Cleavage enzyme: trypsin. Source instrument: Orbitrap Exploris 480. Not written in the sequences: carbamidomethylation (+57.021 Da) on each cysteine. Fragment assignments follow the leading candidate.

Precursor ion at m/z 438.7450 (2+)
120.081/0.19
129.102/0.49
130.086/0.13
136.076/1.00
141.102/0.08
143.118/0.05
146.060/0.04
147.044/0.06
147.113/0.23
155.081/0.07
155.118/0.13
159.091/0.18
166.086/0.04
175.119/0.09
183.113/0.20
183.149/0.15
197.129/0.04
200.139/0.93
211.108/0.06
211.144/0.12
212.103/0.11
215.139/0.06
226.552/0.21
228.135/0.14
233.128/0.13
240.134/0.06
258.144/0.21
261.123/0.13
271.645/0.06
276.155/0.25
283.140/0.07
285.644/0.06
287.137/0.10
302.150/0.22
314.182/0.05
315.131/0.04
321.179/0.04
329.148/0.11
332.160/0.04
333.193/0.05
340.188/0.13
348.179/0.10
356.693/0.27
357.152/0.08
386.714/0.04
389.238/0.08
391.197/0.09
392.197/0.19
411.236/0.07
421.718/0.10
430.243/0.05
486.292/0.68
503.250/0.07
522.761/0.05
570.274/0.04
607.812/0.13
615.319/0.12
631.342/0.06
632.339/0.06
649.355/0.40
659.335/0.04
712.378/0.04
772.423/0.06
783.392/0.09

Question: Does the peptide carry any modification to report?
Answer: No modification to report.

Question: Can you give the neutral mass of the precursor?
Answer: 875.475 Da. Working: subtract the proton mass 1.00728 from the m/z, then multiply by 2.

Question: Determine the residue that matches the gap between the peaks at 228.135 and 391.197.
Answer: The residue mass of tyrosine (Y) is 163.063, which matches the gap of 163.062.

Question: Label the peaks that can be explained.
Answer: 147.113 y1 +K; 276.155 y2 +E; 389.238 y3 +I; 486.292 y4 +P; 649.355 y5 +Y; 228.135 b2 +NL; 391.197 b3 +Y; 129.102 y1-H2O; 130.086 y1-NH3; 258.144 y2-H2O; 631.342 y5-H2O; 211.108 b2-NH3; 200.139 a2; 183.149 PI-CO internal; 211.144 PI internal; 233.128 YP-CO internal; 261.123 YP internal; 340.188 PIE internal; 503.250 YPIE internal; 136.076 imm Y

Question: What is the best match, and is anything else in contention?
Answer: {"NLYPIEK": 0.98}

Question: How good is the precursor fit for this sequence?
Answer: m/z calculated: 438.7449. Resulting error: +0.2 ppm.

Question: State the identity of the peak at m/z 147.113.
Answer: The m/z 147.113 peak is y1, meaning the last residue (K), charge 1+.